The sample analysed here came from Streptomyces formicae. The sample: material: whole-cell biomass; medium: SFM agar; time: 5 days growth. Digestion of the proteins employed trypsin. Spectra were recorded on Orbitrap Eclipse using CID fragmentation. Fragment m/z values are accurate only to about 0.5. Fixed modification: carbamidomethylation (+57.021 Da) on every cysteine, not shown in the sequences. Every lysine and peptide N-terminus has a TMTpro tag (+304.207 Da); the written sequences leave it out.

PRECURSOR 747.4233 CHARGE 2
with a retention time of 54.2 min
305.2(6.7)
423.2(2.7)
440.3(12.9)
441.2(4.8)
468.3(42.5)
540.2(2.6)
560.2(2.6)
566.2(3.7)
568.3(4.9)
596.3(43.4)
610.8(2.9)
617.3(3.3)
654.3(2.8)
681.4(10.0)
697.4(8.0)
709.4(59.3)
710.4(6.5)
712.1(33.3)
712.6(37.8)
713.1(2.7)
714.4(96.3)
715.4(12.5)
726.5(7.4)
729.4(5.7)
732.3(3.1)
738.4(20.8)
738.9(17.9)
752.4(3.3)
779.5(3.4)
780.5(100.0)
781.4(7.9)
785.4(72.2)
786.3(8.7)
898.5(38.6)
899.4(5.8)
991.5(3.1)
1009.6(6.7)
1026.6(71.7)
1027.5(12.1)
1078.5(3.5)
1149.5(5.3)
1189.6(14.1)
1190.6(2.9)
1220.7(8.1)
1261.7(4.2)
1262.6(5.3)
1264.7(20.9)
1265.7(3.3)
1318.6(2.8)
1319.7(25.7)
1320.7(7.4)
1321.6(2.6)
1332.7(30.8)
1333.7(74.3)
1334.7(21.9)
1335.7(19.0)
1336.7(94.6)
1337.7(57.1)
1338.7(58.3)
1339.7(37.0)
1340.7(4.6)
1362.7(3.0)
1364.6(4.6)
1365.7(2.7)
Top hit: YQIAPGGSAAVR (0.99)
PTMs: only the fixed ones
Calculated monoisotopic mass: 1492.8323 Da
Intensity explained: 54%
Cleavages seen: 11 of 11
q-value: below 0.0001
Protein's organism: Streptomyces formicae
Observed mass: 1492.832 Da
Residues the ladder does not order: none
Peak identities: [(780.5, "b4"), (714.4, "y8"), (785.4, "y9"), (1026.6, "y11"), (709.4, "b3"), (596.3, "b2"), (468.3, "b1"), (898.5, "y10"), (1319.7, "b11"), (738.4, "precursor-H2O^2+"), (440.3, "a1"), (715.4, "y8 13C"), (1027.5, "y11 13C"), (681.4, "a3"), (786.3, "y9 13C"), (1220.7, "b10"), (697.4, "y8-NH3"), (781.4, "b4 13C"), (1320.7, "b11 13C"), (1009.6, "y11-NH3"), (710.4, "b3 13C"), (899.4, "y10 13C"), (1149.5, "b9"), (568.3, "a2"), (1078.5, "b8"), (752.4, "a4"), (617.3, "y7"), (991.5, "b7"), (560.2, "y6")]